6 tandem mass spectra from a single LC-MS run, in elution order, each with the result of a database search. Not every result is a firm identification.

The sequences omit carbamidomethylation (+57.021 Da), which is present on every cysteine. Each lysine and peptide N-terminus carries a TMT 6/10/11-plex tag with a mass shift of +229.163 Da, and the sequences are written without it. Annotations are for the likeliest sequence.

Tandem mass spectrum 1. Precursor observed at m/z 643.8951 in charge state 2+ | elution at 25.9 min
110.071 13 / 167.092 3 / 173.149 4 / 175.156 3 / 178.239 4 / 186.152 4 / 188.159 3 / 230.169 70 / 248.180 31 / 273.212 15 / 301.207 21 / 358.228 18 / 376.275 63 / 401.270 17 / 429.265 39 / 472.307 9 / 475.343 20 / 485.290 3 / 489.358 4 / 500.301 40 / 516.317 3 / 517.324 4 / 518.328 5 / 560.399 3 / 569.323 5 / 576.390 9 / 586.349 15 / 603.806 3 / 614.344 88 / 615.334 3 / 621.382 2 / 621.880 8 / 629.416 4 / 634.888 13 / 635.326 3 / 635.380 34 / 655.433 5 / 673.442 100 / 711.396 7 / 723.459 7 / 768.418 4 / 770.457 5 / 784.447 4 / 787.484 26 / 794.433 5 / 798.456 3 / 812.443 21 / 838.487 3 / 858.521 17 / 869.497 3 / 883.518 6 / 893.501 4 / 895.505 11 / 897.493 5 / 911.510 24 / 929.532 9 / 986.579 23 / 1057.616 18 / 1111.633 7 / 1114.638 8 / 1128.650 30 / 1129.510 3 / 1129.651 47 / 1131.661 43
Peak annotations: y1 = 376.28 | y2 = 475.34 | y3 = 576.39 | y4 = 673.44 | y5 = 787.48 | y6 = 858.52 | y8 = 986.58 | b1 = 301.21 | b2 = 358.23 | b3 = 429.27 | b4 = 500.30 | b5 = 614.34 | b6 = 711.40 | b7 = 812.44 | b8 = 911.51 | y4-H2O = 655.43 | y5-NH3 = 770.46 | b7-H2O = 794.43 | b8-H2O = 893.50 | a1 = 273.21 | a3 = 401.27 | a4 = 472.31 | a5 = 586.35 | a7 = 784.45 | a8 = 883.52 | precursor-H2O++ = 634.89 | precursor-NH3++ = 635.38 | cleaved tag = 230.17
Candidate sequences:
1. AGAANPTVK, 0.99
PTMs: only the fixed ones; Mass error: -0.3 ppm; Bond coverage: 8 of 8; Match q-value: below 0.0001

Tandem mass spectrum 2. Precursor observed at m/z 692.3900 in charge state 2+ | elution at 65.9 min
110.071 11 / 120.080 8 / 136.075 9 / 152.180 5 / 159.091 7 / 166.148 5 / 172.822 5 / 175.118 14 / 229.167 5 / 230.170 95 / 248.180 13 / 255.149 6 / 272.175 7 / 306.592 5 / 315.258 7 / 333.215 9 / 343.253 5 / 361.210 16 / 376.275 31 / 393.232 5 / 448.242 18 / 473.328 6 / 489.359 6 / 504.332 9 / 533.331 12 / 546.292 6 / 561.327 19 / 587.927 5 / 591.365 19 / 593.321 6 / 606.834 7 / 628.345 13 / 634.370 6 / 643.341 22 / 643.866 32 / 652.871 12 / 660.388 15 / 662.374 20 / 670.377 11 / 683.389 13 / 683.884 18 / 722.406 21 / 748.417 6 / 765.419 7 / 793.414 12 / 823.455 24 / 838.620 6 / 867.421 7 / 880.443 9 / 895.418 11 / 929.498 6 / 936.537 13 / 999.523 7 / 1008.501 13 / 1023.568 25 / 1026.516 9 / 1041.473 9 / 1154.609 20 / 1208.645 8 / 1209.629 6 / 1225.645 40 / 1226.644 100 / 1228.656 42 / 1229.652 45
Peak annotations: y1 = 376.28 | y2 = 504.33 | y3 = 591.37 | y4 = 722.41 | y5 = 823.46 | y6 = 936.54 | y7 = 1023.57 | b1 = 361.21 | b2 = 448.24 | b3 = 561.33 | b4 = 662.37 | b5 = 793.41 | b6 = 880.44 | b7 = 1008.50 | a1 = 333.22 | a3 = 533.33 | a5 = 765.42 | precursor-H2O++ = 683.39 | cleaved tag = 230.17 | precursor-H2O++ 13C = 683.88
Candidate sequences:
1. MSLTMSQK, 0.99
PTMs: only the fixed ones; Mass error: -0.9 ppm; Bond coverage: 7 of 7; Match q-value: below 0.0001

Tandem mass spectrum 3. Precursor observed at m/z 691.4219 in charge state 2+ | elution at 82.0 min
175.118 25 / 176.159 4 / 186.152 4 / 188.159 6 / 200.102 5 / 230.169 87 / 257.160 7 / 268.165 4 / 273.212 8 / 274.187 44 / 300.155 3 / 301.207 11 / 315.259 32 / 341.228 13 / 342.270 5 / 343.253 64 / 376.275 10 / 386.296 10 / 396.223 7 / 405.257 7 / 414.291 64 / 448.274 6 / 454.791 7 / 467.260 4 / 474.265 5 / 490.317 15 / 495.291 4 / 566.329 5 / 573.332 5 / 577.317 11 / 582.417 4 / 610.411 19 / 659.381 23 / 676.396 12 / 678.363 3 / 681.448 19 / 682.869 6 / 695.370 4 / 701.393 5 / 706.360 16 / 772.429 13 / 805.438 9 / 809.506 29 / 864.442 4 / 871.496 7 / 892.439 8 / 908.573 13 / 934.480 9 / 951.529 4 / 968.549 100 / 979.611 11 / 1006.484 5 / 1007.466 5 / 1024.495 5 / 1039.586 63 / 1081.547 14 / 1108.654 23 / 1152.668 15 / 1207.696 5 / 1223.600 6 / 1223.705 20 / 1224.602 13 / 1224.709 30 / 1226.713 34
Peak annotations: y1 = 175.12 | y2 = 274.19 | y4 = 474.27 | y5 = 573.33 | y6 = 701.39 | y7 = 772.43 | y8 = 871.50 | y9 = 968.55 | y10 = 1039.59 | b1 = 343.25 | b2 = 414.29 | b4 = 610.41 | b5 = 681.45 | b6 = 809.51 | b7 = 908.57 | b8 = 979.61 | b9 = 1108.65 | y2-NH3 = 257.16 | y9-NH3 = 951.53 | a1 = 315.26 | a2 = 386.30 | a4 = 582.42 | int(AQ) = 200.10 | int(APV) = 268.17 | int(VAE) = 300.16 | int(PVAQ) = 396.22 | int(PVAQV) = 495.29 | int(PVAQVA) = 566.33 | cleaved tag = 230.17
Candidate sequences:
1. LAPVAQVAEVR, 0.99
PTMs: only the fixed ones; Mass error: +0.0 ppm; Bond coverage: 10 of 10; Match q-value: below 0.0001

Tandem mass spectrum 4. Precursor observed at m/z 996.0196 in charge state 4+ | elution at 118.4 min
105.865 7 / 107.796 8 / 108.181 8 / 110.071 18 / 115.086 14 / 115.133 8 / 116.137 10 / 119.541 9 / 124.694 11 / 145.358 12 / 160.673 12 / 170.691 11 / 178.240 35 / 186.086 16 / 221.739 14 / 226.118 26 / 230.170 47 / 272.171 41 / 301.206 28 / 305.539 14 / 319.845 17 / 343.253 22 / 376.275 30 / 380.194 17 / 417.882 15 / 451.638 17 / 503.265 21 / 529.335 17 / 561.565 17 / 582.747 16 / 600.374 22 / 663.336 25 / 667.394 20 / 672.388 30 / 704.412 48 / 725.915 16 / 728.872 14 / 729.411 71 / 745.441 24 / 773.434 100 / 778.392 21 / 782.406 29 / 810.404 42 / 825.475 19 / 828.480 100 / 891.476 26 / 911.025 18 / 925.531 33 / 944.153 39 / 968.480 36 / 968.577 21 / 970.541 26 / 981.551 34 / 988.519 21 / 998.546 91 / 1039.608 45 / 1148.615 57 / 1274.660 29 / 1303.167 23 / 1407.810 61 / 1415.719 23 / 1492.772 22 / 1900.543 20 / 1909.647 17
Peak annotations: y2 = 272.17 | y7 = 1039.61 | y11 = 1407.81 | y11++ = 704.41 | y13++ = 825.48 | b1 = 301.21 | b6 = 672.39 | b7 = 773.43 | b9 = 998.55 | y6-NH3 = 925.53 | a7 = 745.44 | int(PQPG) = 380.19 | cleaved tag = 230.17
Candidate sequences:
1. ALGGSGTPQPGPQGPEDAGEEAVLEPASLPKPSEPR, 0.60

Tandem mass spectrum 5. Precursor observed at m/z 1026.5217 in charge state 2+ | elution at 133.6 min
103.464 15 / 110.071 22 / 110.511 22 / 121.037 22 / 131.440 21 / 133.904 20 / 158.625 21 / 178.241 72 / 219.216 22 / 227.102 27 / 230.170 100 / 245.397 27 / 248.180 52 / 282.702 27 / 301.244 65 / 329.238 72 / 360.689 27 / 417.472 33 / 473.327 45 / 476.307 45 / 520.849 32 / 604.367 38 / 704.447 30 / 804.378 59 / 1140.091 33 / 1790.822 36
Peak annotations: y9 = 804.38 | b1 = 329.24 | b2 = 476.31 | b3 = 604.37 | a1 = 301.24 | cleaved tag = 230.17
Candidate sequences:
1. VFQVLETSDLGCGAGGGR, 0.60

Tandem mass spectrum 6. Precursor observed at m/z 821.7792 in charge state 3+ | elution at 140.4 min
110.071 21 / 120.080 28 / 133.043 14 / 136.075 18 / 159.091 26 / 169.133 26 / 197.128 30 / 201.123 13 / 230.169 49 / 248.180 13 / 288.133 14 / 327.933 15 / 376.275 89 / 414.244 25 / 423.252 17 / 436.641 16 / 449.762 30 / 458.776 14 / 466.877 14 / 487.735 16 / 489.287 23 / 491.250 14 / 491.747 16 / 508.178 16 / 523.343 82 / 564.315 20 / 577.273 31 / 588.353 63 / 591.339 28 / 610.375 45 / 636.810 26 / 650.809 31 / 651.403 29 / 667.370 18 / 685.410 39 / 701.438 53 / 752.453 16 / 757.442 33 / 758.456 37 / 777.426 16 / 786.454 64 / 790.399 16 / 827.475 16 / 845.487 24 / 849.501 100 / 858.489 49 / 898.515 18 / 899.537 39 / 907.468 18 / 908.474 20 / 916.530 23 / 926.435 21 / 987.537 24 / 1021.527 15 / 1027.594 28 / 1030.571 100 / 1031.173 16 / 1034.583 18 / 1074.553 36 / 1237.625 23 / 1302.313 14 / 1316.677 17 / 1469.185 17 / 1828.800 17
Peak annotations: y1 = 376.28 | y2 = 523.34 | y3 = 610.38 | y4 = 757.44 | y5 = 858.49 | y6 = 987.54 | y8 = 1237.63 | b3 = 489.29 | b4 = 588.35 | b5 = 701.44 | b6 = 758.46 | b7 = 845.49 | b8 = 916.53 | b9 = 1030.57 | b7-H2O = 827.48 | b8-H2O = 898.52 | int(PV-CO) = 169.13 | int(PV) = 197.13 | imm. F = 120.08 | imm. Y = 136.08 | cleaved tag = 230.17
Candidate sequences:
1. TSAVLGSANPVYSETFSFK, 0.99
PTMs: only the fixed ones; Mass error: +2.4 ppm; Bond coverage: 14 of 18; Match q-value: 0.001

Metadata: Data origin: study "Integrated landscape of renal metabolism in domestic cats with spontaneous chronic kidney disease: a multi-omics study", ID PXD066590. The origin of the sample is Felis catus. The sample: material: kidney cortex. The sample was digested using trypsin. Mass spectrometer used: Orbitrap Fusion Lumos.